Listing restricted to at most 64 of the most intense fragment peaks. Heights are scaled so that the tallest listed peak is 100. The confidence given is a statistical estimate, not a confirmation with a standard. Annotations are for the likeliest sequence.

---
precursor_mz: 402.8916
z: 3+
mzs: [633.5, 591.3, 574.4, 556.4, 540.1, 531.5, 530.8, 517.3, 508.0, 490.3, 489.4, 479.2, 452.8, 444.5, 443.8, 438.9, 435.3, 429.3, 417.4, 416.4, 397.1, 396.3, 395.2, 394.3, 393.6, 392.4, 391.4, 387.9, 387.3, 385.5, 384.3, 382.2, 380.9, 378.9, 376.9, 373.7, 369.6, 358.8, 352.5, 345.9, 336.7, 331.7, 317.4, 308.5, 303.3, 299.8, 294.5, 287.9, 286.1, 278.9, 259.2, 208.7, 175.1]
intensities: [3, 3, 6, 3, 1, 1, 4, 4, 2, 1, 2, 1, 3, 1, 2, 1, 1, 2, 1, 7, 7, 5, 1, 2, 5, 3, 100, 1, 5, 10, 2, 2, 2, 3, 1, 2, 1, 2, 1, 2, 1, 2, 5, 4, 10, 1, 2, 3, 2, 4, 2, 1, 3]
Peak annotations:
ion	m/z
y1 +R	175.1
y2 +Q	303.3
y3 +I	416.4
y4 +T	517.3
y5 +G	574.4
y5^2	287.9
b6	633.5
b6^2	317.4
b8^2 +GT	396.3
b9^2 +I	452.8
y3 M+1	417.4
Possible identities:
- KKGDGFGTIQR	secure, 99%
Mods: none | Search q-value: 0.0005 | Observed mass: 1205.653 Da

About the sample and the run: The study's record names Bathymodiolus thermophilus and Bathymodiolus azoricus. Experimental condition: material: gill tissue. The protease used was trypsin. Fragment masses are of low resolution, good to about 0.5 m/z.